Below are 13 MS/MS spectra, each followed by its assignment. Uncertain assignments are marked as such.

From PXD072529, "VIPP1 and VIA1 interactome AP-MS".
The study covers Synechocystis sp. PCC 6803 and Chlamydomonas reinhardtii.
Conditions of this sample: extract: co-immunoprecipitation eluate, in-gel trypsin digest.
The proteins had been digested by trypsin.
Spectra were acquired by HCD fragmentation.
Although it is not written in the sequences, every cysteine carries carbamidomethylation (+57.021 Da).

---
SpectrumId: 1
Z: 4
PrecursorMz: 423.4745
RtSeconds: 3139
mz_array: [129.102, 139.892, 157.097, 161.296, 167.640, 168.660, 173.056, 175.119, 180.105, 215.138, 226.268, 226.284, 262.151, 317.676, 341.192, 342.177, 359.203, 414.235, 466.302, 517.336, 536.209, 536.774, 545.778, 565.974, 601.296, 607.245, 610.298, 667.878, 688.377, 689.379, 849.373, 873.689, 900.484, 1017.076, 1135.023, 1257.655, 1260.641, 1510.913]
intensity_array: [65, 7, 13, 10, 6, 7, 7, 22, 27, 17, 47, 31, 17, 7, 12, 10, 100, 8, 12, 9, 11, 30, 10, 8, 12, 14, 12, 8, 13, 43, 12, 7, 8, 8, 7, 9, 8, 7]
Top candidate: EIKLEAPHGDELPSR - probable
Elemental formula: C73H119N21O25
Interpreted peaks: y1 at 175.119 | y2 at 262.151 | y3 at 359.203 | y3++ at 180.105 | b10++ at 545.778 | b11++ at 610.298 | y3-H2O at 341.192 | y3-NH3 at 342.177 | b4-H2O at 466.302 | b8-H2O at 900.484 | b10-H2O++ at 536.774 | b11-H2O++ at 601.296 | a2 at 215.138 | internal-GD at 173.056 | internal-PHGDE at 536.209

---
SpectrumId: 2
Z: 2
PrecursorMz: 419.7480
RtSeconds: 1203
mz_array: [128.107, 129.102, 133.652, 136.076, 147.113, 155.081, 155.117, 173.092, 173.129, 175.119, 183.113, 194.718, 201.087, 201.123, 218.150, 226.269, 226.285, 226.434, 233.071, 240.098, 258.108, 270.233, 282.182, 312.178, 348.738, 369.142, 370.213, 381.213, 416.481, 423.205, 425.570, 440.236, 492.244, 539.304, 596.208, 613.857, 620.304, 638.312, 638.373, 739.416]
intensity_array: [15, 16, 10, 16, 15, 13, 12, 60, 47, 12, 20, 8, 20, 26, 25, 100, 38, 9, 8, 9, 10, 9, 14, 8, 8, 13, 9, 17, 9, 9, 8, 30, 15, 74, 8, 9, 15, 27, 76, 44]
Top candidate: VTVVQHR - confident
Elemental formula: C36H63N13O10
Interpreted peaks: y1 at 175.119 | y2 at 312.178 | y3 at 440.236 | y4 at 539.304 | y5 at 638.373 | y6 at 739.416 | y6++ at 370.213 | b2 at 201.123 | y3-NH3 at 423.205 | b2-H2O at 183.113 | b3-H2O at 282.182 | a2 at 173.129

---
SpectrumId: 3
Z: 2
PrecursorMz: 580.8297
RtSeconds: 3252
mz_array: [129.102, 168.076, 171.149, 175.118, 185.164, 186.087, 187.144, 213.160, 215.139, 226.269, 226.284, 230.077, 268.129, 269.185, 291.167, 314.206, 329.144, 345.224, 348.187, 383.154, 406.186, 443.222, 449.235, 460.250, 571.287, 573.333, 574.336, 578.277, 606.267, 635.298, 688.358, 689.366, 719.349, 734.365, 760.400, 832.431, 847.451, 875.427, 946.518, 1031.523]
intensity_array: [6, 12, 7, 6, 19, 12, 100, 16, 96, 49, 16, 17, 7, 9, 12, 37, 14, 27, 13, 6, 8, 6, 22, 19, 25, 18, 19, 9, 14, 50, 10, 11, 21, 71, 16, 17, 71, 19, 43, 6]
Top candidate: TLVLVGETGSGK - confident
Elemental formula: C50H89N13O18
Interpreted peaks: y3 at 291.167 | y4 at 348.187 | y5 at 449.235 | y6 at 578.277 | y7 at 635.298 | y8 at 734.365 | y9 at 847.451 | y10 at 946.518 | b2 at 215.139 | b3 at 314.206 | y1-H2O at 129.102 | a2 at 187.144 | internal-LV-CO at 185.164 | internal-LV at 213.160

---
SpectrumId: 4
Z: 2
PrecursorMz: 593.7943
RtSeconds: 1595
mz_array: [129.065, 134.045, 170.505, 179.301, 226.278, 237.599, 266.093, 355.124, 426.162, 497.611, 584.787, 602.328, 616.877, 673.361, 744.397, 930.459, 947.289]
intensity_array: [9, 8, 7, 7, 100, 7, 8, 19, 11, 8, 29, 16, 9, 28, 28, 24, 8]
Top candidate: QQDAAAAEVQR - probable
Elemental formula: C47H79N17O19
Interpreted peaks: y5 at 602.328 | y6 at 673.361 | y7 at 744.397 | y9 at 930.459 | b3-NH3 at 355.124 | b4-NH3 at 426.162 | parent-H2O++ at 584.787

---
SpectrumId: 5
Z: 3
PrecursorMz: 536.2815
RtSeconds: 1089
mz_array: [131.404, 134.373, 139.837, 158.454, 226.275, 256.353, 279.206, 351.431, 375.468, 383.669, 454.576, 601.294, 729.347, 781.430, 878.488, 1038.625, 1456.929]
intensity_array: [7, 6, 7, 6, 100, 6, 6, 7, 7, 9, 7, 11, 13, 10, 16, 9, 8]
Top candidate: KQESQQPAQAQVHK - possible
Interpreted peaks: y7 at 781.430 | y8 at 878.488 | b5 at 601.294 | b6 at 729.347

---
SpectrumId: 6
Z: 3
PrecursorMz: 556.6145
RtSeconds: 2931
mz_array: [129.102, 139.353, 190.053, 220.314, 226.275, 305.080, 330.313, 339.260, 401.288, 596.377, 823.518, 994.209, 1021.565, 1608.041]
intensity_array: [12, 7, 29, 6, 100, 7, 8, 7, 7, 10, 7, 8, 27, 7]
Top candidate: (ac)-M(ox)DVDKPAEQPVVGPK - probable
Elemental formula: C72H118N18O25S
Interpreted peaks: y6 at 596.377 | y10 at 1021.565 | b1 at 190.053 | b2 at 305.080 | y1-H2O at 129.102

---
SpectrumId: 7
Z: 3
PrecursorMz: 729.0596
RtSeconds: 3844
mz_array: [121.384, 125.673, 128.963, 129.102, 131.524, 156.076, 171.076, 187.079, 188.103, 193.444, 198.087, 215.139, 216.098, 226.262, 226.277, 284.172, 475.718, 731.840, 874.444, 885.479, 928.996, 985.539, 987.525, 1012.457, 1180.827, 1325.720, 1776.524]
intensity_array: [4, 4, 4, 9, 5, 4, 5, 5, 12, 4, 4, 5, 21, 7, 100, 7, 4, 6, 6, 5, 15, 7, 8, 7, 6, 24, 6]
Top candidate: NTLSNTTKPIQISQVFEHK - probable
Elemental formula: C96H157N27O31
Interpreted peaks: y2 at 284.172 | y7 at 874.444 | y8 at 987.525 | y11 at 1325.720 | y15++ at 885.479 | y16++ at 928.996 | y17++ at 985.539 | b2 at 216.098 | y1-H2O at 129.102 | b2-H2O at 198.087 | a2 at 188.103

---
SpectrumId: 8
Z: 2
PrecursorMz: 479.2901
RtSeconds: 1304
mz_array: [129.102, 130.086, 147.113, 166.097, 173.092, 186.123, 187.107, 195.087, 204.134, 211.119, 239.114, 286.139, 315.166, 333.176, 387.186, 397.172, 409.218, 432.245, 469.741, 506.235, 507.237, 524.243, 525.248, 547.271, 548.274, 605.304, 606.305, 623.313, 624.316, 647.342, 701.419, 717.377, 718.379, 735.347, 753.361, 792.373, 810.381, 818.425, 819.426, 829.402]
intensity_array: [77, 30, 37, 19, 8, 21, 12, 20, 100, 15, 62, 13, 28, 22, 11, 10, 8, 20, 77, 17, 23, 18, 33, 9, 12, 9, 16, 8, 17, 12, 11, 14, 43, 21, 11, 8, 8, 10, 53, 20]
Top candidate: KQVAEIAAK - probable
Elemental formula: C42H76N12O13
Interpreted peaks: y1 at 147.113 | y7 at 701.419 | y1-H2O at 129.102 | y1-NH3 at 130.086

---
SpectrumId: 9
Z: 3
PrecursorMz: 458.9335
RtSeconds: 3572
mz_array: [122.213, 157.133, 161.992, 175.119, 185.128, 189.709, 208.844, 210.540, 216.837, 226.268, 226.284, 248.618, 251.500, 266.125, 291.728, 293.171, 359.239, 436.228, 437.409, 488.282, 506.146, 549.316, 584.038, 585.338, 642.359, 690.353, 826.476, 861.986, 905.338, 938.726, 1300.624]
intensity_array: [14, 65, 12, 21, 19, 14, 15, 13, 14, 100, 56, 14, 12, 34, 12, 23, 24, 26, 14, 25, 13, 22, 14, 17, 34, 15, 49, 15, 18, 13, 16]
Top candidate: ALGAHVALGPEALR - confident
Elemental formula: C61H103N19O17
Interpreted peaks: y1 at 175.119 | y3 at 359.239 | y4 at 488.282 | y5 at 585.338 | y5++ at 293.171 | y6 at 642.359 | y8 at 826.476 | b2 at 185.128 | b6 at 549.316 | a2 at 157.133 | internal-GAH at 266.125

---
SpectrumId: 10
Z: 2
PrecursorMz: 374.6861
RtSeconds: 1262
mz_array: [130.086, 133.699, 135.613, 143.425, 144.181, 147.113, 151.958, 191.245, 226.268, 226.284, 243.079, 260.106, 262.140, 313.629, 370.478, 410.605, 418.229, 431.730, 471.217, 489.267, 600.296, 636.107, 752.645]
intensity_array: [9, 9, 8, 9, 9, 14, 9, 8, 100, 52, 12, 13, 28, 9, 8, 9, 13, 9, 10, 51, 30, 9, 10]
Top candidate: MQAGVDK - confident
Elemental formula: C30H53N9O11S
Interpreted peaks: y1 at 147.113 | y2 at 262.140 | y4 at 418.229 | y5 at 489.267 | b2 at 260.106 | y1-NH3 at 130.086 | y6-NH3 at 600.296 | b2-NH3 at 243.079

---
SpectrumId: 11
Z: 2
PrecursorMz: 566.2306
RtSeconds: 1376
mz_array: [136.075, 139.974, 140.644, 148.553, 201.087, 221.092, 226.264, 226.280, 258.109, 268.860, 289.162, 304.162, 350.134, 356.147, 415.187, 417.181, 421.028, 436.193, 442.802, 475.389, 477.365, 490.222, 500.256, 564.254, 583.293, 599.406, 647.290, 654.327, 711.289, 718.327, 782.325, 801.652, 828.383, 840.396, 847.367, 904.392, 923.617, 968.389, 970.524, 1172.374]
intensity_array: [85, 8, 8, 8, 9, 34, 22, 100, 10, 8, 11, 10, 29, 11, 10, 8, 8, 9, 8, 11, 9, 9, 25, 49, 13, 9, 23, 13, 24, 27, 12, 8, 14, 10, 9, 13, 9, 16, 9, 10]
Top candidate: YGEAM(ox)GAM(ox)GGR - confident
Elemental formula: C44H70N14O17S2
Interpreted peaks: y3 at 289.162 | y4 at 436.193 | y6 at 564.254 | y7 at 711.289 | y7++ at 356.147 | y8 at 782.325 | y10 at 968.389 | b2 at 221.092 | b3 at 350.134 | y6-CH4SO at 500.256 | y7-CH4SO at 647.290 | y8-CH4SO at 718.327 | y9-CH4SO at 847.367 | y10-CH4SO at 904.392 | internal-GEA at 258.109 | imm(Y) at 136.075

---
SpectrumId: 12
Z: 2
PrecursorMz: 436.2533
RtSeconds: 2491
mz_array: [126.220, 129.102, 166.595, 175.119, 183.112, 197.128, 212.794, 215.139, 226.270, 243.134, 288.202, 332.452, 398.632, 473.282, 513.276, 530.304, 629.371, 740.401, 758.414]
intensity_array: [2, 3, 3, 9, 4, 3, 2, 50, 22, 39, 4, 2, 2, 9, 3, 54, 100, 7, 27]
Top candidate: LEVGGQLR - confident
Elemental formula: C37H66N12O12
Interpreted peaks: y1 at 175.119 | y2 at 288.202 | y4 at 473.282 | y5 at 530.304 | y6 at 629.371 | y7 at 758.414 | b2 at 243.134 | y5-NH3 at 513.276 | y7-H2O at 740.401 | a2 at 215.139

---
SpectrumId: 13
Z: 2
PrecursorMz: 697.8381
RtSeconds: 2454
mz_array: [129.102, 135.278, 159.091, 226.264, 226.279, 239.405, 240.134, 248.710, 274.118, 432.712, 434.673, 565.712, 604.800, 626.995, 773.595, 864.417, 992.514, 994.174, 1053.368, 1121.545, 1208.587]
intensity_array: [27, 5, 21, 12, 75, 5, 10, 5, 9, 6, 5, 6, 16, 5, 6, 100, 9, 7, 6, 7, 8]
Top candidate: WSEKPENTFTR - probable
Elemental formula: C62H91N17O20
Interpreted peaks: y7 at 864.417 | y7++ at 432.712 | y8 at 992.514 | y9 at 1121.545 | y10 at 1208.587 | y10++ at 604.800 | b2 at 274.118 | imm(W) at 159.091